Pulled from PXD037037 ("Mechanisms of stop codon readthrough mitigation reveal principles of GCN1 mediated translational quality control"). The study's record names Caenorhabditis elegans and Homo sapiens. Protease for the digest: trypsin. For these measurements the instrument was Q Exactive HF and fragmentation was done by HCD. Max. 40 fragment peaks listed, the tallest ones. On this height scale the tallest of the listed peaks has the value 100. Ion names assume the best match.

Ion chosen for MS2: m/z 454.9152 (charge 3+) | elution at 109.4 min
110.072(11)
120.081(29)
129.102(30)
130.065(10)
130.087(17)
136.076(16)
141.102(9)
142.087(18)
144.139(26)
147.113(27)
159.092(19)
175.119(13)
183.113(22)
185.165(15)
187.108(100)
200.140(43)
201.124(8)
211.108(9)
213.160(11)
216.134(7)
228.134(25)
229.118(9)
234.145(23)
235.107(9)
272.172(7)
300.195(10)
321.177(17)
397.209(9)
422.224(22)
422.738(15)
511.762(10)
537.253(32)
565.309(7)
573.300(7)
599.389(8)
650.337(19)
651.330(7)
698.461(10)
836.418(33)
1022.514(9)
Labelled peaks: 147.11 y1+ +K | 234.15 y2+ +S | 321.18 y3+ +S | 422.22 y4+ +T | 537.25 y5+ +D | 650.34 y6+ +I | 836.42 y7+ +W | 1022.51 y8+ +K[+58.0055] | 511.76 y8++ | 228.13 b2+ +IN | 129.10 y1-H2O+ | 130.09 y1-NH3+ | 216.13 y2-H2O+ | 211.11 b2-NH3+ | 200.14 a2+ | 201.12 internal-ID-CO | 229.12 internal-ID | 159.09 W immonium
ID: INLK[+58.0055]WIDTSSK
ID confidence: likely
Alternative assignments: none in contention
Neutral mass: 1361.724 Da